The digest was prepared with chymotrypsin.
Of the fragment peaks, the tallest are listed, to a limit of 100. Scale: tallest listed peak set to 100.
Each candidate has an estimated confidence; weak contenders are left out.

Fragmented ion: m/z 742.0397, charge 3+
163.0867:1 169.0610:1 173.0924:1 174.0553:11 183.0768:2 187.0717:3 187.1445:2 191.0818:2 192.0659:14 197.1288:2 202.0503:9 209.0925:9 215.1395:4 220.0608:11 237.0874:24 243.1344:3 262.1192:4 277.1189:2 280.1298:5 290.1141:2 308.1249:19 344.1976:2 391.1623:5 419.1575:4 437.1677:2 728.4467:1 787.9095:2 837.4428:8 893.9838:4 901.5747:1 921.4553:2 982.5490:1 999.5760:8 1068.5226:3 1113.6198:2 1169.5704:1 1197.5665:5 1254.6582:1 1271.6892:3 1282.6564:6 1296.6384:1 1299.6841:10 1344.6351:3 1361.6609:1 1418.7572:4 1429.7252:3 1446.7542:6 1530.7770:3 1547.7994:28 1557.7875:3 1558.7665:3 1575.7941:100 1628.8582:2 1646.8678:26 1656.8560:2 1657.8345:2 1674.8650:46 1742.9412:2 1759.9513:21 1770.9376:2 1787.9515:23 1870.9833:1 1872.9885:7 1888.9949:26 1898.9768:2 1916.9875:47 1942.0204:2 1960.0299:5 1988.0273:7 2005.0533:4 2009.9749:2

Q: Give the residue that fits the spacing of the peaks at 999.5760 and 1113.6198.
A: It works out to 114.0438, which fits asparagine (N) (residue mass 114.0429).

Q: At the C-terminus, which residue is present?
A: The residue is tryptophan (W).

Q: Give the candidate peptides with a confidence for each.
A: ITFPIRRDNGEFEVIEAW[Dioxidation]
Probability correct: 0.90

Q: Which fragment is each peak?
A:
237.0874	y1
308.1249	y2
437.1677	y3
2009.9749	y16
215.1395	b2
728.4467	b6
999.5760	b8
1113.6198	b9
1299.6841	b11
1446.7542	b12
1575.7941	b13
1674.8650	b14
1787.9515	b15
1916.9875	b16
1988.0273	b17
290.1141	y2-H2O
419.1575	y3-H2O
197.1288	b2-H2O
344.1976	b3-H2O
982.5490	b8-NH3
1282.6564	b11-NH3
1429.7252	b12-NH3
1557.7875	b13-H2O
1558.7665	b13-NH3
1656.8560	b14-H2O
1657.8345	b14-NH3
1898.9768	b16-H2O
187.1445	a2
1271.6892	a11
1418.7572	a12
1547.7994	a13
1646.8678	a14
1759.9513	a15
1888.9949	a16
1960.0299	a17
169.0610	internal GE-H2O
187.0717	internal GE
243.1344	internal IE
277.1189	internal EF

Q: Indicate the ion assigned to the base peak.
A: The ion b13 gives the peak at m/z 1575.7941; it corresponds to the first 13 residues (ITFPIRRDNGEFE), charge 1+.

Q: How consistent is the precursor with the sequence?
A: The computed m/z is 742.0393; the error is therefore +0.6 ppm.

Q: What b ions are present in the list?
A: b2, b6, b8, b9, b11, b12, b13, b14, b15, b16 and b17.

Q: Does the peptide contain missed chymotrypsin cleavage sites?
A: The enzyme failed to cut after F12, giving a count of 1.